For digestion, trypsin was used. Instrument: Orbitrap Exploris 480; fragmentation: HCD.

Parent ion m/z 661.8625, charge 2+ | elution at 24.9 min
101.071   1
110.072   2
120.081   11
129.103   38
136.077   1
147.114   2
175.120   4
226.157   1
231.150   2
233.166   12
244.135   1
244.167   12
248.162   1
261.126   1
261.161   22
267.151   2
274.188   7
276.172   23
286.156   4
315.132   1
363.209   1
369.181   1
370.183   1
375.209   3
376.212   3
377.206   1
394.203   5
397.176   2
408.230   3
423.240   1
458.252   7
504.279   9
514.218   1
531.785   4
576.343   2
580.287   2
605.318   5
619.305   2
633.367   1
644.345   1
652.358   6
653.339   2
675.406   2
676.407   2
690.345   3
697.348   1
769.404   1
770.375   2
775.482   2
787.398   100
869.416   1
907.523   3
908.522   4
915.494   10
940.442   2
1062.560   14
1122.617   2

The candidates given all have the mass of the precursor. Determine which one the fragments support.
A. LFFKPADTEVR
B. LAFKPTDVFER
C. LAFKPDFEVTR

Candidate A.

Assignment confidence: firm, 99%
Fragment ions: 175.120 (y1), 274.188 (y2), 504.279 (y4), 619.305 (y5), 690.345 (y6), 787.398 (y7), 394.203 (y7++), 915.494 (y8), 458.252 (y8++), 1062.560 (y9), 531.785 (y9++), 605.318 (y10++), 261.161 (b2), 408.230 (b3), 770.375 (y7-NH3), 233.166 (a2), 226.157 (internal KP), 276.172 (internal FK), 423.240 (internal FFK), 514.218 (internal PADTE), 120.081 (imm. F)